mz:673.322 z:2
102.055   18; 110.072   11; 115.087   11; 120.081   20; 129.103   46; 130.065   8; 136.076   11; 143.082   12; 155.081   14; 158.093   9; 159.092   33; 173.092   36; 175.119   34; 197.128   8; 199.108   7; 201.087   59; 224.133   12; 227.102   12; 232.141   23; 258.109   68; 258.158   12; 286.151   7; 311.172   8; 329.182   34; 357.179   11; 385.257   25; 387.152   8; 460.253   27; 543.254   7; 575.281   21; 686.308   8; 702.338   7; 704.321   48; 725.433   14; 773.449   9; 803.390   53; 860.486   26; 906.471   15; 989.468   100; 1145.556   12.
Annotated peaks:
- 989.468: y8
- 258.109: b3
- 201.087: b2
- 803.390: y7
- 704.321: y6
- 173.092: a2
- 329.182: a4
- 175.119: y1
- 159.092: immonium W
- 460.253: y4
- 232.141: y2
- 575.281: y5
- 102.055: immonium E
- 1145.556: y10
- 357.179: b4
- 158.093: y1-NH3
- 686.308: y6-H2O
- 543.254: b5
Sequences that fit:
1) AEGVWVEDVEGR, probability 99%
PTMs: none
Elemental formula: C58H88N16O21
Calculated mass: 1344.6310 Da
Cleavages seen: 9 of 11
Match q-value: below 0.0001
Source protein: ornithine aminotransferase (rocD, A0ABY6IER2)
Position in protein: 37-48

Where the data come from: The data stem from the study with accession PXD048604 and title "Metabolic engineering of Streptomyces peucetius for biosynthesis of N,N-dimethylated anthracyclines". The biological source of the sample is Streptomyces peucetius subsp. caesius. Digestion enzyme: trypsin. Acquisition: HCD on Q Exactive HF.